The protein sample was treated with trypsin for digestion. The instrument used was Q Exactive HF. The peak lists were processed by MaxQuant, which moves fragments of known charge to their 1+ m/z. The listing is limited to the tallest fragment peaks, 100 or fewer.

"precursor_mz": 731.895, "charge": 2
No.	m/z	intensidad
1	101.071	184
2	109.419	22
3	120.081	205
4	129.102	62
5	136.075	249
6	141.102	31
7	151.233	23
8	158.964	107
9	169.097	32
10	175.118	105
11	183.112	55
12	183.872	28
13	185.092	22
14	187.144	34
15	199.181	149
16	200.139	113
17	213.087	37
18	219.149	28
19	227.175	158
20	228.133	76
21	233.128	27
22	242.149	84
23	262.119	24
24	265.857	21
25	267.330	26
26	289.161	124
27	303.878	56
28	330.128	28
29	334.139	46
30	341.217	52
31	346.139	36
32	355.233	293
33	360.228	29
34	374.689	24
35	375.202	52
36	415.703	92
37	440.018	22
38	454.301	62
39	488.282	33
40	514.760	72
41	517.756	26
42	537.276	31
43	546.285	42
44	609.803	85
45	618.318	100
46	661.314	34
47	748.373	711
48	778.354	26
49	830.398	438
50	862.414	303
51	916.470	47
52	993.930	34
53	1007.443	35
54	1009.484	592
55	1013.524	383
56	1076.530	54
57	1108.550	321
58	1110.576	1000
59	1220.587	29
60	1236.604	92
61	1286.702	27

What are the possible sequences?
ILQVFNPNGAAYR
Estimated probability: 99%
Runners-up: none in contention

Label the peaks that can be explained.
175.118: y1
537.276: y5
748.373: y7
374.689: y7 2+
862.414: y8
1009.484: y9
1108.550: y10
1236.604: y11
227.175: b2
355.233: b3
454.301: b4
199.181: a2
200.139: int(QV-CO)
228.133: int(QV)
242.149: int(LQ)
262.119: int(FN)
341.217: int(LQV)
375.202: int(QVF)
488.282: int(LQVF)
101.071: imm(Q)
120.081: imm(F)
136.075: imm(Y)

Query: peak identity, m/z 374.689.
The identity of the m/z 374.689 peak is y7 2+: the last 7 residues (PNGAAYR), charge 2+.

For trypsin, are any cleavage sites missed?
None were missed.

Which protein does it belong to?
PEFG-CTERM sorting domain-containing protein (NVIE_013530, A0A060HPV9), residues 64 to 76.

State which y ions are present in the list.
y1, y5, y7, y8, y9, y10 and y11.